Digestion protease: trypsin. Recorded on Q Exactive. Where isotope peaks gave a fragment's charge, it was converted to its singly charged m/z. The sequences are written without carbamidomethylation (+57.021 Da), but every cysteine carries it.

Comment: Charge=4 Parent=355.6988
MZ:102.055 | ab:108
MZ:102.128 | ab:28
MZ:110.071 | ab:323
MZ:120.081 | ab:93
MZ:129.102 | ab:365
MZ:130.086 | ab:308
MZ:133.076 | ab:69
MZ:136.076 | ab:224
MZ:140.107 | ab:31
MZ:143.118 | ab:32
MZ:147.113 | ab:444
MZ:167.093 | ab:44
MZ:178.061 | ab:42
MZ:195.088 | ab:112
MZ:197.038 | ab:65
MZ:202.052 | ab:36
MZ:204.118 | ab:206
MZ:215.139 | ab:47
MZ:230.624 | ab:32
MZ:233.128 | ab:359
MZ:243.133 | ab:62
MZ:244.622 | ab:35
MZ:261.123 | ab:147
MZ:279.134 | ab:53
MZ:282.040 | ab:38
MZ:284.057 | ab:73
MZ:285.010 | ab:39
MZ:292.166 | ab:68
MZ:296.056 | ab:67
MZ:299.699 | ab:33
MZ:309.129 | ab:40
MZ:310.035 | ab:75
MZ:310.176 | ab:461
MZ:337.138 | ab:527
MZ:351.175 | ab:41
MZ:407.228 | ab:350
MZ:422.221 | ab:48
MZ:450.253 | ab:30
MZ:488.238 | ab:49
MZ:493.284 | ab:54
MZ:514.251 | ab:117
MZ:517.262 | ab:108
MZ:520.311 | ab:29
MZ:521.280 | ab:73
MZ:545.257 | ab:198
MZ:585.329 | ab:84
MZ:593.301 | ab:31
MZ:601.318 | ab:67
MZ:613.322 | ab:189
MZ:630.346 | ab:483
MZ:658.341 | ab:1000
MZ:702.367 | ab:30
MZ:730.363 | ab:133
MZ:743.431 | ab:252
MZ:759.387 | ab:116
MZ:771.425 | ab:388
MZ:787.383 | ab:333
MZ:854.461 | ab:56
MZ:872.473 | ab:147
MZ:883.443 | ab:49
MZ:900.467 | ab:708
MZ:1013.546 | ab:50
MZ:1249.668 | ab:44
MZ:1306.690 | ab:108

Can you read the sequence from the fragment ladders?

The neutral mass calculated from the precursor m/z 355.6988 and charge 4+ is 1418.766 Da.

From the C-terminus, the y series, with water plus one proton (19.018) as its origin:
y1 147.113: +128.095 = K
y2 310.176: +163.063 = Y
y3 407.228: +97.052 = P
y4 520.311: +113.083 = L/I
y? 1249.668: +729.357 = a gap, not read here
y? 1306.690: +57.022 = G
How far from the last y ion to MH+? 113.08 = L/I

Beginning at a proton (1.007), read the b ions from the N-terminus:
b? 521.280: +520.273 = a gap, not read here
b? 658.341: +137.061 = H
b? 771.425: +113.084 = L/I
b? 900.467: +129.042 = E
b? 1013.546: +113.079 = L/I
Last b -> MH+ - H2O (whole peptide): 388.22 = a gap, not read here

Joining the ladders at b 521.280 and y 1249.668: 350.17 = a gap, not read here

Combined: LG[350.17]HLELPYK. These steps give only the mass of each gap. Each L may be isoleucine.

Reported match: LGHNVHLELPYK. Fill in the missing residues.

The gap of 350.17 is HNV, calculated 350.170.
The whole peptide comes to 1418.767 Da, against 1418.766 measured.

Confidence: almost certain
What each peak is: imm(E) = 102.055 | imm(H) = 110.071 | y1-H2O = 129.102 | y1-NH3 = 130.086 | imm(Y) = 136.076 | a2 = 143.118 | y1 = 147.113 | internal GH-CO = 167.093 | internal GH = 195.088 | y3(2+) = 204.118 | internal LE-CO = 215.139 | internal PY-CO = 233.128 | internal LE = 243.133 | internal PY = 261.123 | y2-H2O = 292.166 | internal GHN = 309.129 | y2 = 310.176 | internal HNV = 351.175 | y3 = 407.228 | y7(2+) = 450.253 | internal HNVH = 488.238 | y4 = 520.311 | b5 = 521.280 | a6 = 630.346 | b6 = 658.341 | a7 = 743.431 | b7 = 771.425 | a8 = 872.473 | b8-NH3 = 883.443 | b8 = 900.467 | b9 = 1013.546 | y10 = 1249.668 | y11 = 1306.690